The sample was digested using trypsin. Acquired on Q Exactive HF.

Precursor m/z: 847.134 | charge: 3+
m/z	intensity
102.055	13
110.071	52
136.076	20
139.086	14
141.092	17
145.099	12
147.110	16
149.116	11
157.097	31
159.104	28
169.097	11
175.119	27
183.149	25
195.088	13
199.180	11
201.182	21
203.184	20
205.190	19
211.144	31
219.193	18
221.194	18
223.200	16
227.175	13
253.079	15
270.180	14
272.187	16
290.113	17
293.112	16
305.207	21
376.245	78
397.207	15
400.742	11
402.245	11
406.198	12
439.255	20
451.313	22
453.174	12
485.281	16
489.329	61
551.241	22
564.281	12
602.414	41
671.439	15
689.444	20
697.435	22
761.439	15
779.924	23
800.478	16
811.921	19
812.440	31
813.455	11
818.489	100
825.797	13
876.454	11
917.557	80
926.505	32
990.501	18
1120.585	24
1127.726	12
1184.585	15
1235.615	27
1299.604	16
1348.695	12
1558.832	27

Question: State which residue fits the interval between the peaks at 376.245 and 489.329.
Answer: A residue mass of 113.084, that of leucine or isoleucine (L/I), matches the observed gap of 113.084.

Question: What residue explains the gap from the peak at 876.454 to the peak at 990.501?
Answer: Spacing 114.047 -> asparagine (N), residue mass 114.043.

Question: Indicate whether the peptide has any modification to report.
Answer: Yes. Reportable: an iTRAQ 8-plex tag on the N-terminus and oxidation on M17.

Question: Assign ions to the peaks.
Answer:
mz,ion
175.119,y1 +R
402.245,y3 +NI
761.439,y6 +LVM[Oxidation]
876.454,y7 +D
990.501,y8 +N
564.281,y9++ +H
1184.585,y10 +G
1299.604,y11 +D
811.921,y14++ +PLI
376.245,b1 +[iTRAQ8plex]-A
489.329,b2 +I
602.414,b3 +L
689.444,b4 +S
818.489,b5 +E
917.557,b6 +V
485.281,y4-CH4SO
697.435,y6-CH4SO
926.505,y8-CH4SO
1120.585,y10-CH4SO
1235.615,y11-CH4SO
1348.695,y12-CH4SO
1558.832,y14-CH4SO
671.439,b4-H2O
800.478,b5-H2O
825.797,precursor-CH4SO+++
183.149,internal PL-CO
195.088,internal GH
199.180,internal IL-CO
211.144,internal PL
227.175,internal IL
439.255,internal EVPL
102.055,imm(E)
110.071,imm(H)

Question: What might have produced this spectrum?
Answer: [iTRAQ8plex]-AILSEVPLIDGHNDLVM[Oxidation]NIR - 99%